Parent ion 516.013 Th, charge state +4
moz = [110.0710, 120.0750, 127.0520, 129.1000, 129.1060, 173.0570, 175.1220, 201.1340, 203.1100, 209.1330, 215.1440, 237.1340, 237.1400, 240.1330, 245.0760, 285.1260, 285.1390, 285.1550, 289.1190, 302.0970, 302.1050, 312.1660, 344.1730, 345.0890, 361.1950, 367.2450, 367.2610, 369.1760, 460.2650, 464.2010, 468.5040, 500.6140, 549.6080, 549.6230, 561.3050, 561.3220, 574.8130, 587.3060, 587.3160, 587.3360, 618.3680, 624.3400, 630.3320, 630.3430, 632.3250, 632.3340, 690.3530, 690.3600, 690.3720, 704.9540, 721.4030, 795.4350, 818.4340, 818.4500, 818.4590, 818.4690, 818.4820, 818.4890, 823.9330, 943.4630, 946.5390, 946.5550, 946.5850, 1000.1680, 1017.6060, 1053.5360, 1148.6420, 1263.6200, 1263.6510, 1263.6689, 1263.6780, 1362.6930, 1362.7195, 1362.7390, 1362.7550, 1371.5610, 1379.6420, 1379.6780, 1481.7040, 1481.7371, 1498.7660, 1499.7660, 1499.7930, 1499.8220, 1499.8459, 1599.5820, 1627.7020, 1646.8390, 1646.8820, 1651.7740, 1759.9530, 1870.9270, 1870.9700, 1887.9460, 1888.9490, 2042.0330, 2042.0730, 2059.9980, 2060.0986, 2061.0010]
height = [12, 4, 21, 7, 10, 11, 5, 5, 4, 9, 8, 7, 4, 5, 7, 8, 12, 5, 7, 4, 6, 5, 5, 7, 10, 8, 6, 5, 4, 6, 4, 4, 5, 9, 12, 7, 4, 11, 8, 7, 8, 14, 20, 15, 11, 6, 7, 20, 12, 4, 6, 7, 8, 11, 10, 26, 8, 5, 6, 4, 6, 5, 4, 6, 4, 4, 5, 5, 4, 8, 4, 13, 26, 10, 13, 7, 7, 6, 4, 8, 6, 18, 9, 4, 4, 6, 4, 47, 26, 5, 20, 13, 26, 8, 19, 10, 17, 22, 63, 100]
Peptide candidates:
* GDEIFHVDMAKKETVWR [very high]
Modifications: none | Elemental formula: C92H141N25O27S | Monoisotopic mass: 2060.0149 Da | Matched intensity: 41% | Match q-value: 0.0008 | Source protein: HLA class II histocompatibility antigen, DR alpha chain (HLA-DRA, P01903) | Position in protein: 53-69 | Organism: Homo sapiens | Stretches of unproven order: G1-D2
Peak labels: imm H = 110.0710; b2 = 173.0570; y1 = 175.1220; b3 = 302.0970; y2-NH3 = 344.1730; y2 = 361.1950; y3 = 460.2650; y12(3+) = 500.6140; y13(3+) = 549.6230; y4 = 561.3220; y9(2+) = 574.8130; y14(3+) = 587.3160; y15(3+) = 630.3320; y10(2+) = 632.3250; y5 = 690.3600; y6 = 818.4500; y13(2+) = 823.9330; y7 = 946.5390; y8 = 1017.6060; y9 = 1148.6420; y10 = 1263.6510; y11 = 1362.7195; y12-H2O = 1481.7371; y12 = 1499.7660; y13 = 1646.8390; y14 = 1759.9530; y15-H2O = 1870.9700; y15 = 1888.9490; precursor = 2061.0010

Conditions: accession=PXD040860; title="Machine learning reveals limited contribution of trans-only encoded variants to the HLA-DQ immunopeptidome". Species: Homo sapiens. Recorded for this sample: run type: fraction series; strain: IHW09031; material: HLA-homozygous B lymphoblastoid cells; medium: RPMI with 15% fetal bovine serum and sodium pyruvate; extract: HLA-DQ-bound peptides (SPVL3 antibody affinity eluate); fraction: RP-HPLC fraction 21. Protease: none. What were the spectra measured on? TripleTOF 5600.